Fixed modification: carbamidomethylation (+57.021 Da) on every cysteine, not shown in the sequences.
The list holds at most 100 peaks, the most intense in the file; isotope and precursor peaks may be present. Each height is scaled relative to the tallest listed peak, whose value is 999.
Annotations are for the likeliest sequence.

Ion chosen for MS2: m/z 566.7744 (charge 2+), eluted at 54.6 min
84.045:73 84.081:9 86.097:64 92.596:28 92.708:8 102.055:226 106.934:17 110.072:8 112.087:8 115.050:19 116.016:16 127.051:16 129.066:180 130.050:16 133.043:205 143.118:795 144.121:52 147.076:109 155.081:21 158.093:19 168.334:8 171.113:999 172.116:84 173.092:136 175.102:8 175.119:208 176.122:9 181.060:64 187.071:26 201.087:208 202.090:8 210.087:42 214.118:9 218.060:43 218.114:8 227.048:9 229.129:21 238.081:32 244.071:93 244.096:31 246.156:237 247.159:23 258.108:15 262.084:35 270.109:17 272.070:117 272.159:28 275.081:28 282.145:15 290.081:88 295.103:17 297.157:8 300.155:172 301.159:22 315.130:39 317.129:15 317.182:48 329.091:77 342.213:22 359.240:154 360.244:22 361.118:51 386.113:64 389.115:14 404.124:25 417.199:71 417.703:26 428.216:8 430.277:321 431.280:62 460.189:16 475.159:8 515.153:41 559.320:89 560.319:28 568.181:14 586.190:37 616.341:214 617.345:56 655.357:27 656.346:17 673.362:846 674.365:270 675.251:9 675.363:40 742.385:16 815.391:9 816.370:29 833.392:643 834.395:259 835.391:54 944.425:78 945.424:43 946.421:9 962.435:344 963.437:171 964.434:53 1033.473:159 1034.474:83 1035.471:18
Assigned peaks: 175.119: y1 +R, 246.156: y2 +A, 359.240: y3 +L, 430.277: y4 +A, 559.320: y5 +E, 616.341: y6 +G, 673.362: y7 +G, 833.392: y8 +C, 417.199: y8 2+, 962.435: y9 +E, 1033.473: y10 +A, 171.113: b2 +VA, 300.155: b3 +E, 460.189: b4 +C, 158.093: y1-NH3, 229.129: y2-NH3, 342.213: y3-NH3, 655.357: y7-H2O, 816.370: y8-NH3, 944.425: y9-H2O, 282.145: b3-H2O, 143.118: a2, 272.159: a3, 115.050: int(GG), 173.092: int(AE-CO), 187.071: int(GE), 201.087: int(AE), 218.060: int(CG), 258.108: int(GEA), 262.084: int(EC-CO), 272.070: int(EC-H2O), 275.081: int(CGG), 290.081: int(EC), 315.130: int(GGEA), 361.118: int(AEC), 404.124: int(ECGG), 84.045: Imm-E-H2O, 86.097: Imm-L/I, 102.055: Imm-E, 112.087: Imm-R-NH3, 133.043: Imm-C(cam), 144.121: a2 isotope, 172.116: b2 isotope, 176.122: y1 isotope, 202.090: int(AE) isotope, 247.159: y2 isotope, 301.159: b3 isotope, 360.244: y3 isotope, 417.703: y8 2+ isotope, 431.280: y4 isotope, 560.319: y5 isotope, 617.345: y6 isotope, 674.365: y7 isotope, 675.363: y7 2nd isotope, 834.395: y8 isotope, 835.391: y8 2nd isotope, 945.424: y9-H2O isotope, 946.421: y9-H2O 2nd isotope, 963.437: y9 isotope, 964.434: y9 2nd isotope, 1034.474: y10 isotope, 1035.471: y10 2nd isotope
Putative peptide: VAECGGEALAR - almost certain
PTMs: only the fixed ones; Formula: C45H77N15O17S; Monoisotopic mass: 1131.5343 Da; Mass error: -0.0 ppm; Backbone bonds with an ion: 10 of 10; Neutral mass: 1131.534 Da; Peptide ends: one end was not made by the enzyme

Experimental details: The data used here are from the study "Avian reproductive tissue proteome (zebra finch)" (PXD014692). The material is from Taeniopygia guttata. Recorded for this sample: run type: fraction series; extract: RIPA buffer protein extract, SDS-PAGE in-gel tryptic digest. Digested with trypsin. Acquisition: HCD on Q Exactive.